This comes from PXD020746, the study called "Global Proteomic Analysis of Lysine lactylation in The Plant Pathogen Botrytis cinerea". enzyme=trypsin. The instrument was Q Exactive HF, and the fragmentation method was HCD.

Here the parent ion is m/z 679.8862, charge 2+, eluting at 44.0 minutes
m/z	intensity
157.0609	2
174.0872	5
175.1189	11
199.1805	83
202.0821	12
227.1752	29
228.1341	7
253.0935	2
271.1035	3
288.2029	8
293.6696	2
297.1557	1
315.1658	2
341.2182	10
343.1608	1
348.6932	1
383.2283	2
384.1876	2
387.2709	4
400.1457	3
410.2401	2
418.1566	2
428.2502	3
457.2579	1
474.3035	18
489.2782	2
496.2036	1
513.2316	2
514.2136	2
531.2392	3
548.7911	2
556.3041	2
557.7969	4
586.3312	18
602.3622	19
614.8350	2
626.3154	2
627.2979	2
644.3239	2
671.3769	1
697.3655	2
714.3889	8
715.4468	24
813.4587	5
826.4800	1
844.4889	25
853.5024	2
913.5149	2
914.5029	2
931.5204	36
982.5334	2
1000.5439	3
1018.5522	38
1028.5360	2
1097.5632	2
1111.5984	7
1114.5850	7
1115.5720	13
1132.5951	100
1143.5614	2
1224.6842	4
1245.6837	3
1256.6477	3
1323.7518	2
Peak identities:
* 174.0872 = int NS-CO
* 175.1189 = y1
* 199.1805 = a2
* 202.0821 = int NS
* 227.1752 = b2
* 228.1341 = int IN
* 288.2029 = y2
* 297.1557 = int INS-H2O
* 315.1658 = int INS
* 341.2182 = b3
* 387.2709 = y3
* 410.2401 = b4-H2O
* 418.1566 = int NSSE
* 428.2502 = b4
* 457.2579 = y8-H2O²⁺
* 474.3035 = y4
* 557.7969 = y10-H2O²⁺
* 602.3622 = y5
* 614.8350 = y11-NH3²⁺
* 626.3154 = b6-H2O
* 627.2979 = b6-NH3
* 644.3239 = b6
* 671.3769 = precursor-NH3²⁺
* 715.4468 = y6
* 826.4800 = y7-H2O
* 844.4889 = y7
* 913.5149 = y8-H2O
* 931.5204 = y8
* 1000.5439 = y9-H2O
* 1018.5522 = y9
* 1114.5850 = y10-H2O
* 1115.5720 = y10-NH3
* 1132.5951 = y10
* 1245.6837 = y11
Peptide: LINSSELQSVIR
Estimated confidence: 90%
Other contenders: LINSSEIQSVLR (10%)
Leucine and isoleucine cannot be told apart here.
Modifications: none | Chemical formula: C58H103N17O20 | Monoisotopic mass: 1357.7565 Da | Precursor error: +1.0 ppm | Bond coverage: 11 of 11 | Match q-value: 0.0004 | Measured neutral mass: 1357.758 Da | Order taken from the database: none